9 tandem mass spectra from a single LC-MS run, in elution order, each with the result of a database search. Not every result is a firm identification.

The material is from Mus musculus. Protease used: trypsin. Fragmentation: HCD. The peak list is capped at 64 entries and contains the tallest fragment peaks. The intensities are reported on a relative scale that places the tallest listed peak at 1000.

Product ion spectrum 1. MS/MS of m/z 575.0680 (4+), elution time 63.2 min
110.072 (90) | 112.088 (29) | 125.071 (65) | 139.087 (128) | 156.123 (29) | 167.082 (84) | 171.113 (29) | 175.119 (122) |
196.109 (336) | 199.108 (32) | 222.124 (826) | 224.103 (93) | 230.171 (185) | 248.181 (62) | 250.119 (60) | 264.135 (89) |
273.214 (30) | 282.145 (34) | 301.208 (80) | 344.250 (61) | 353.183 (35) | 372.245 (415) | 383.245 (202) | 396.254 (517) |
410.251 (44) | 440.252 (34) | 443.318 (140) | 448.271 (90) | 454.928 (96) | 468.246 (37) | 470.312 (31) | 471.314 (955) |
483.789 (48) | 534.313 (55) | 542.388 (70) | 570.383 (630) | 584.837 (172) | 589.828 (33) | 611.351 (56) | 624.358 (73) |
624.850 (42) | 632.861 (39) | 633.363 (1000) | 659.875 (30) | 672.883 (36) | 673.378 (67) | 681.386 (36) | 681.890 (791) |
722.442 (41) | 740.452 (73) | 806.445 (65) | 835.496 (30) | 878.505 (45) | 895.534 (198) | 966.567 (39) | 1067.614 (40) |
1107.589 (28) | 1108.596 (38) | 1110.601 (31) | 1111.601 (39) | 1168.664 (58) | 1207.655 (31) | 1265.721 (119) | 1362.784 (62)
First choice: [TMT6plex]-AAVVTS[Phospho]PPPTTAPHK[TMT6plex]ER [high, 90%]; [TMT6plex]-AAVVT[Phospho]SPPPTTAPHK[TMT6plex]ER [very low, 5%]
Peak assignments, assuming the first:
  110.07 imm. H
  112.09 imm. R-NH3
  171.11 AV internal
  175.12 y1+
  199.11 PT internal
  230.17 intact tag
  273.21 a1+
  301.21 b1+
  344.25 a2+
  372.25 b2+
  443.32 a3+
  448.27 y5++
  454.93 y10+++
  468.25 PPTTA internal
  471.31 b3+
  483.79 y6++
  534.31 y7++
  542.39 a4+
  570.38 b4+
  584.84 y8++
  624.36 y9-H2O++
  624.85 y9-NH3++
  633.36 y9++
  672.88 y10-H2O++
  673.38 y10-NH3++
  681.89 y10++
  740.45 b6-H3PO4+
  878.51 y5-NH3+
  895.53 y5+
  966.57 y6+
  1067.61 y7+
  1168.66 y8+
  1265.72 y9+
  1362.78 y10+

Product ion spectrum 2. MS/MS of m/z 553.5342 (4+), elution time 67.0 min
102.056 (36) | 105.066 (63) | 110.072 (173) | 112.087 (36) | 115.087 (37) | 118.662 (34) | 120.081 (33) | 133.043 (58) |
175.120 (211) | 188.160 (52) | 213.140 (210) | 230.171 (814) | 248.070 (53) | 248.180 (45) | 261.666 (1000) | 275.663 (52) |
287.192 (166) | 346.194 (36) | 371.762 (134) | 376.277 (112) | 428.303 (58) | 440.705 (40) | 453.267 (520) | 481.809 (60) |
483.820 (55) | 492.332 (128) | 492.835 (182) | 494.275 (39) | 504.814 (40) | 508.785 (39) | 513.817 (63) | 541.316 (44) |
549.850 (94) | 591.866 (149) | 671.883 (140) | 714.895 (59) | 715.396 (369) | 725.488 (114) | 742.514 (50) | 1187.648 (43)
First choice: [TMT6plex]-GPS[Phospho]PASC[Carbamidomethyl]M[Oxidation]DQLPIK[TMT6plex]R [very high, 98%]
Peak assignments:
  112.09 imm. R-NH3
  133.04 imm. C(cam)
  175.12 y1+
  230.17 intact tag
  248.18 y4+++
  287.19 b1+
  371.76 y4++
  428.30 y5++
  453.27 b3-H3PO4+
  483.82 y6-NH3++
  492.33 y6++
  549.85 y7++
  725.49 y4-NH3+
  742.51 y4+

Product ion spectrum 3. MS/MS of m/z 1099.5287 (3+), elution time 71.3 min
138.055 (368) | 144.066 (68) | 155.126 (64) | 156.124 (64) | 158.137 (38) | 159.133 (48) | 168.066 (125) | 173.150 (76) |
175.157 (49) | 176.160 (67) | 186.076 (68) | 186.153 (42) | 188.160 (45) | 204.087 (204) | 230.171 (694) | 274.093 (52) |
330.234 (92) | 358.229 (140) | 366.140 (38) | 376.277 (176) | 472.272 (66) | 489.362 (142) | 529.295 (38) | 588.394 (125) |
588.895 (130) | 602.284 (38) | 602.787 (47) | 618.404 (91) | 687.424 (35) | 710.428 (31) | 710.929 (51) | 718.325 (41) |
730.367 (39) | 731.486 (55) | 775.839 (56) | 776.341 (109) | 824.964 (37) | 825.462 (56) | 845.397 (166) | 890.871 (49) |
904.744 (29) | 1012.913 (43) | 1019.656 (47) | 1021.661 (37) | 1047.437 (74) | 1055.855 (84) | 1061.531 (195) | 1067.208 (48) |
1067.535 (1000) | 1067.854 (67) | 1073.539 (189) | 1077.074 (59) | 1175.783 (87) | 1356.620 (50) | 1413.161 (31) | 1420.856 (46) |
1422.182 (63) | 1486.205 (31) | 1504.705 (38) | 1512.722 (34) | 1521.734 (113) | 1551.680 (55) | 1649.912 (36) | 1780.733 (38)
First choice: [TMT6plex]-QNGSNDSDRYS[Phospho]DNDEDSK[TMT6plex]IELK[TMT6plex] [moderate, 80%]; [TMT6plex]-QNGSNDS[Phospho]DRYSDNDEDSK[TMT6plex]IELK[TMT6plex] [very low, 15%]
Peak assignments, assuming the first:
  230.17 intact tag
  330.23 a1+
  358.23 b1+
  376.28 y1+
  472.27 b2+
  489.36 y2+
  529.30 b3+
  588.39 y6++
  588.90 y6++ isotope
  602.28 b9++
  602.79 b9++ isotope
  618.40 y3+
  687.42 SK[TMT6plex]IE internal
  710.43 y8++
  710.93 y8++ isotope
  718.33 b11-H3PO4++
  730.37 b5+
  731.49 y4+
  775.84 b12-H3PO4++
  824.96 y10++
  825.46 y10++ isotope
  845.40 b6+
  1175.78 y6+
  1413.16 y20++

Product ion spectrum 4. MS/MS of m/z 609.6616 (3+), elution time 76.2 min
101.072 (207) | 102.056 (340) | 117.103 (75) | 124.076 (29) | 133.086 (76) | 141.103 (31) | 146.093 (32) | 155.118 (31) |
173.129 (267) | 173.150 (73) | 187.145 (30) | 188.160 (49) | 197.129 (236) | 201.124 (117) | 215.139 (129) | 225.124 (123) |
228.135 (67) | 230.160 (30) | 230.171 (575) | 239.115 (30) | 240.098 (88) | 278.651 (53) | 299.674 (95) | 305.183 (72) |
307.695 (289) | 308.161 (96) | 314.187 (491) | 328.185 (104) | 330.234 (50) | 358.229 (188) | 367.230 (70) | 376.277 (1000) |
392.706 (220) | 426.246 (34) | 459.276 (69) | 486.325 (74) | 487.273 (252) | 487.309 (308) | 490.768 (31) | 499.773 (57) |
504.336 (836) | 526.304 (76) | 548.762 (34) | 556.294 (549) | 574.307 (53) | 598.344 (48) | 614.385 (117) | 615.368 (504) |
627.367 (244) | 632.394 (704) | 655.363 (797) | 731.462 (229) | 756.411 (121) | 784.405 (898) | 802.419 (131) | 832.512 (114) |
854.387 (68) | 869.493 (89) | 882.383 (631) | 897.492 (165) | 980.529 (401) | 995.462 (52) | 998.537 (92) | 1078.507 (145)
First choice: [TMT6plex]-QES[Phospho]VELTVQQK[TMT6plex] [very high, 99%]
Peak assignments:
  101.07 imm. Q
  102.06 imm. E
  173.13 TV-CO internal
  187.15 LT-CO internal
  197.13 LT-H2O internal
  201.12 TV internal
  215.14 LT internal
  228.14 VQ internal
  230.17 intact tag
  330.23 a1+
  358.23 b1+
  376.28 y1+
  459.28 a2+
  486.33 y2-H2O+
  487.27 b2+
  487.31 y2-NH3+
  504.34 y2+
  556.29 b3-H3PO4+
  614.39 y3-H2O+
  615.37 y3-NH3+
  632.39 y3+
  655.36 b4-H3PO4+
  731.46 y4+
  784.41 b5-H3PO4+
  832.51 y5+
  854.39 a5+
  882.38 b5+
  897.49 b6-H3PO4+
  995.46 b6+
  998.54 b7-H3PO4+
  1078.51 b7-H2O+

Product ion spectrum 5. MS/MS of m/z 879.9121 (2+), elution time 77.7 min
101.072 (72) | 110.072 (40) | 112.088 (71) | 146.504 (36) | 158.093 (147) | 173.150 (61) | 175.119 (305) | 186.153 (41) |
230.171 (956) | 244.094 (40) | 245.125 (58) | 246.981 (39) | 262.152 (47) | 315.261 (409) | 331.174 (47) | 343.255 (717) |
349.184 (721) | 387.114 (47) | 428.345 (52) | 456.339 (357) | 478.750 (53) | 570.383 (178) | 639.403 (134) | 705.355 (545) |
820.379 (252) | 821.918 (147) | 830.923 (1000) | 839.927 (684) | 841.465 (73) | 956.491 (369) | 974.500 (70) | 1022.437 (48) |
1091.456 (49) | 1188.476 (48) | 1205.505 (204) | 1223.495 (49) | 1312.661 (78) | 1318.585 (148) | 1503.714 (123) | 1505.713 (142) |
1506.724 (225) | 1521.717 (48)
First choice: [TMT6plex]-LINS[Phospho]SDDLQDSSR [high, 95%]; [TMT6plex]-LINSS[Phospho]DDLQDSSR [very low, 5%]
Peak assignments, assuming the first:
  101.07 imm. Q
  112.09 imm. R-NH3
  158.09 y1-NH3+
  175.12 y1+
  230.17 intact tag
  244.09 QD internal
  245.13 y2-NH3+
  262.15 y2+
  315.26 a1+
  331.17 y3-H2O+
  343.26 b1+
  349.18 y3+
  428.35 a2+
  456.34 b2+
  570.38 b3+
  639.40 b4-H3PO4+
  705.36 y6+
  820.38 y7+
  830.92 precursor-H3PO4++
  841.47 b6-H3PO4+
  956.49 b7-H3PO4+
  1022.44 y9+
  1091.46 y10-H3PO4+
  1205.51 y11-H3PO4+
  1312.66 b10-H3PO4+
  1318.59 y12-H3PO4+

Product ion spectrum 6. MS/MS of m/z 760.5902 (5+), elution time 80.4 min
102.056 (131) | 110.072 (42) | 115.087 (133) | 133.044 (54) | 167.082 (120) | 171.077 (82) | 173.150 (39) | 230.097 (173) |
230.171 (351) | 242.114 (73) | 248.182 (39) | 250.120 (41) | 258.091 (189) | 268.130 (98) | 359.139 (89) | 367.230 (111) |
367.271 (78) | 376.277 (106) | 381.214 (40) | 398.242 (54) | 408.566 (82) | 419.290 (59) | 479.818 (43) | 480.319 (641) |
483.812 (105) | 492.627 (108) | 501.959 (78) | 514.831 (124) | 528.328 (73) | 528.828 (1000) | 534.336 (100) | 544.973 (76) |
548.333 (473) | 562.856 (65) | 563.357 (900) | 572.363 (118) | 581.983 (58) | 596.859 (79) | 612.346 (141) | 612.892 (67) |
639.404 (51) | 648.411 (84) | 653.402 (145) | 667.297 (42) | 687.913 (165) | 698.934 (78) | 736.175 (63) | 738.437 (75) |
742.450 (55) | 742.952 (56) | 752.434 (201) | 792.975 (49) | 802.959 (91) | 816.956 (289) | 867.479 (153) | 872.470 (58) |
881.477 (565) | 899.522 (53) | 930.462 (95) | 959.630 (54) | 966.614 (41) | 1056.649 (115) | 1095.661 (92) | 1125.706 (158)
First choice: [TMT6plex]-HIK[TMT6plex]EEPLS[Phospho]EEEPC[Carbamidomethyl]TSTAVPS[Phospho]PEK[TMT6plex]K[TMT6plex] [very high, 99%]
Peak assignments:
  102.06 imm. E
  110.07 imm. H
  133.04 imm. C(cam)
  230.10 PC[Carbamidomethyl]-CO internal
  230.17 intact tag
  258.09 PC[Carbamidomethyl] internal
  359.14 PC[Carbamidomethyl]T internal
  367.23 b1+
  367.27 y2++
  376.28 y1+
  398.24 b6+++
  408.57 y6+++
  419.29 b3++
  480.32 b2+
  483.81 b4++
  514.83 y5-H3PO4++
  548.33 b5++
  563.36 y6-H3PO4++
  596.86 b6++
  612.35 y6++
  612.89 y7-H3PO4++
  648.41 y8-H3PO4++
  653.40 b7++
  687.91 b8-H3PO4++
  698.93 y9-H3PO4++
  742.45 y10-H3PO4++
  742.95 y10-H3PO4++ isotope
  752.43 b9-H3PO4++
  792.98 y11-H3PO4++
  816.96 b10-H3PO4++
  881.48 b11-H3PO4++
  930.46 b11++
  959.63 y4+
  966.61 b4+
  1095.66 b5+
  1125.71 y6-H3PO4+

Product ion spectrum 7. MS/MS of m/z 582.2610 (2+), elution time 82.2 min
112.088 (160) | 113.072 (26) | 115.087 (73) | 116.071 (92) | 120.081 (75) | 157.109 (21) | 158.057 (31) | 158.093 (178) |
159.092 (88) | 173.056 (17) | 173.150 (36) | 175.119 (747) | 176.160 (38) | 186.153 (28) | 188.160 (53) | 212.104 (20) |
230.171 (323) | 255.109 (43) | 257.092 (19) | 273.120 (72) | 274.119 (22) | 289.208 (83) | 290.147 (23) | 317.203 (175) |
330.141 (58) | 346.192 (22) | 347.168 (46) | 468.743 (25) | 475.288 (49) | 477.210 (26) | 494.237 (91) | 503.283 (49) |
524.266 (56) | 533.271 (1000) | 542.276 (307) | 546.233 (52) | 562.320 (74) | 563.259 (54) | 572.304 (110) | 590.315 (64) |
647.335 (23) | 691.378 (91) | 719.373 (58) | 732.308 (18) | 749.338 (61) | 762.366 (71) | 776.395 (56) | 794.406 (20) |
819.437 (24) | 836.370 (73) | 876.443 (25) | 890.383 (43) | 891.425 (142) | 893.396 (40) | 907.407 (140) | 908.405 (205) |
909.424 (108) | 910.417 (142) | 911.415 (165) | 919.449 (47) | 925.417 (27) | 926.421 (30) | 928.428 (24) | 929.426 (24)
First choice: [TMT6plex]-SWS[Phospho]FGDR [very high, 99%]
Peak assignments:
  112.09 imm. R-NH3
  120.08 imm. F
  157.11 y1-H2O+
  158.09 y1-NH3+
  159.09 imm. W
  173.06 GD internal
  175.12 y1+
  230.17 intact tag
  273.12 y2-NH3+
  289.21 a1+
  290.15 y2+
  317.20 b1+
  330.14 y3-NH3+
  347.17 y3+
  475.29 a2+
  477.21 y4-NH3+
  494.24 y4+
  503.28 b2+
  533.27 precursor-H3PO4++
  563.26 y5-H3PO4+
  572.30 b3-H3PO4+
  719.37 b4-H3PO4+
  749.34 y6-H3PO4+
  776.40 b5-H3PO4+
  891.43 b6-H3PO4+

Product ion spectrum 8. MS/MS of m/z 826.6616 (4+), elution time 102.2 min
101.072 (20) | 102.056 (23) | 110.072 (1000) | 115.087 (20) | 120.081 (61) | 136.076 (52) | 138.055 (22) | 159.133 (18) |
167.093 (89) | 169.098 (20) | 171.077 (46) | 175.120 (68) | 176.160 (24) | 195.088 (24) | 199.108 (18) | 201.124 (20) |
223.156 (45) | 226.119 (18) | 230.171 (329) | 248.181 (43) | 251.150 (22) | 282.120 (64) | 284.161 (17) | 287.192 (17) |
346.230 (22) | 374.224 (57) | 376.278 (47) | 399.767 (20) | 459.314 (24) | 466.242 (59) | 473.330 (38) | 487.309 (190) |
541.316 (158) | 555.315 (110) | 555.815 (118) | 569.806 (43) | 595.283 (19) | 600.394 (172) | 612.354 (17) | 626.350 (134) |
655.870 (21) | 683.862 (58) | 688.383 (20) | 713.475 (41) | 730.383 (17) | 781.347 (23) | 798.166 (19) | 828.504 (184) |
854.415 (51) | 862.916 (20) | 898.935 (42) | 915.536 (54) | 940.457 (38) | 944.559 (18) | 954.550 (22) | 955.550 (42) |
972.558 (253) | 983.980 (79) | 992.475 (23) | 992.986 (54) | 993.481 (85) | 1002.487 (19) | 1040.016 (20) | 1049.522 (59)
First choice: [TMT6plex]-GSIILDSGHLSTASS[Phospho]SDDLK[TMT6plex]GEEGSFR [very low, 30%]; [TMT6plex]-GSIILDSGHLSTASSS[Phospho]DDLK[TMT6plex]GEEGSFR [very low, 30%]; [TMT6plex]-GSIILDSGHLSTAS[Phospho]SSDDLK[TMT6plex]GEEGSFR [very low, 25%]; [TMT6plex]-GSIILDSGHLS[Phospho]TASSSDDLK[TMT6plex]GEEGSFR [very low, 5%]
Peak assignments, assuming the first:
  102.06 imm. E
  110.07 imm. H
  120.08 imm. F
  167.09 GH-CO internal
  175.12 y1+
  195.09 GH internal
  201.12 SI internal
  223.16 HL-CO internal
  230.17 intact tag
  251.15 HL internal
  282.12 SGH internal
  287.19 b1+
  346.23 a2+
  374.22 b2+
  459.31 a3+
  466.24 y4+
  487.31 b3+
  555.32 b9++
  555.82 b9++ isotope
  569.81 y8++
  595.28 y5+
  600.39 b4+
  626.35 y9++
  683.86 y10++
  713.48 b5+
  781.35 y7+
  828.50 b6+
  862.92 y14-H3PO4++
  915.54 b7+
  944.56 a8+
  954.55 b8-H2O+
  972.56 b8+
  992.48 y17-H3PO4++

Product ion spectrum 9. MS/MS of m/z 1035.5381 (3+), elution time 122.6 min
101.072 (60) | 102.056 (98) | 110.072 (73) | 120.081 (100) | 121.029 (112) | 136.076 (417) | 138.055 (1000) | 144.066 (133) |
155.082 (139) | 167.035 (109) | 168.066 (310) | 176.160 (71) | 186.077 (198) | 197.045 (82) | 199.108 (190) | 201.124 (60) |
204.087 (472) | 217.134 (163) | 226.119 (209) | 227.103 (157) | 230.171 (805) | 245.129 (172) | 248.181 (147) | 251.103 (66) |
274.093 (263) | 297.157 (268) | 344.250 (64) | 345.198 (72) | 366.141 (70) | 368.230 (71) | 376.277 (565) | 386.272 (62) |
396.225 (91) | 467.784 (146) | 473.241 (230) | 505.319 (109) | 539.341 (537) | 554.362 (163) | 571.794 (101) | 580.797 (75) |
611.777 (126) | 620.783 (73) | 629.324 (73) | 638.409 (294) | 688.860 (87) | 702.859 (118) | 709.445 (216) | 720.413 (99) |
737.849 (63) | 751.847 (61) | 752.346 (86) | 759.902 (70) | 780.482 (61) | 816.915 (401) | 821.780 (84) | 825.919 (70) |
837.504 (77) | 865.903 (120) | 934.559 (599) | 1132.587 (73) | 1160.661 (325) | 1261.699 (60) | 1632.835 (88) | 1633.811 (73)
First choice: [TMT6plex]-RVSGGSGSSSS[Phospho]PFLDLTPEPGAAVYK[TMT6plex] [low, 50%]; [TMT6plex]-RVSGGSGSSS[Phospho]SPFLDLTPEPGAAVYK[TMT6plex] [very low, 15%]; [TMT6plex]-RVSGGSGSS[Phospho]SSPFLDLTPEPGAAVYK[TMT6plex] [very low, 10%]; [TMT6plex]-RVSGGSGS[Phospho]SSSPFLDLTPEPGAAVYK[TMT6plex] [very low, 10%]
Peak assignments, assuming the first:
  102.06 imm. E
  120.08 imm. F
  136.08 imm. Y
  226.12 PGA internal
  230.17 intact tag
  297.16 PGAA internal
  376.28 y1+
  386.27 b1+
  396.23 PGAAV internal
  467.78 y7++
  473.24 PFLD internal
  539.34 y2+
  554.36 b3-H2O+
  580.80 b11-H3PO4++
  620.78 b11-H2O++
  629.32 b12-H3PO4++
  638.41 y3+
  702.86 b13-H3PO4++
  709.45 y4+
  751.85 b13++
  752.35 b13++ isotope
  780.48 y5+
  816.92 b15-H3PO4++
  837.50 y6+
  865.90 b15++
  934.56 y7+
  1160.66 y9+
  1261.70 y10+
  1632.84 b15-H3PO4+